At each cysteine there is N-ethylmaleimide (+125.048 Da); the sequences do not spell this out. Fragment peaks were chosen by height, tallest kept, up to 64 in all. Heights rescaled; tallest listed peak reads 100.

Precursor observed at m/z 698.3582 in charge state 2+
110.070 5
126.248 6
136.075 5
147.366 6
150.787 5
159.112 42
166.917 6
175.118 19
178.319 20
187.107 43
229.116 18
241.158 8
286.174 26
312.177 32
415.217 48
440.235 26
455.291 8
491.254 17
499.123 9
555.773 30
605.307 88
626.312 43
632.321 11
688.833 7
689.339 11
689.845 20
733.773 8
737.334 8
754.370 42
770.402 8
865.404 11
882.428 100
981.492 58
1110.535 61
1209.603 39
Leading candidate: SVVEVQQWQHR
Confidence: very strong
Other contenders: none found
Explained intensity: 87%; Taxon: Rhodotorula toruloides; Stretches of unproven order: S1-V2
Peak identities: 110.070 = imm H, 159.112 = a2, 175.118 = y1, 187.107 = b2, 229.116 = internal VE, 286.174 = b3, 312.177 = y2, 415.217 = b4, 440.235 = y3, 491.254 = y7(2+), 555.773 = y8(2+), 605.307 = y9(2+), 626.312 = y4, 689.845 = p-NH3(2+), 754.370 = y5, 770.402 = b7, 865.404 = y6-NH3, 882.428 = y6, 981.492 = y7, 1110.535 = y8, 1209.603 = y9

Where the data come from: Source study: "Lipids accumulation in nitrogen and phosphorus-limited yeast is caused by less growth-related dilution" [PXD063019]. The study's record names Yarrowia lipolytica and Rhodotorula toruloides. Sample details: strain: IFO0880; material: cells; method: label-free data-dependent acquisition, Orbitrap Fusion Lumos. The protein sample was treated with trypsin for digestion. Fragmentation was carried out by HCD.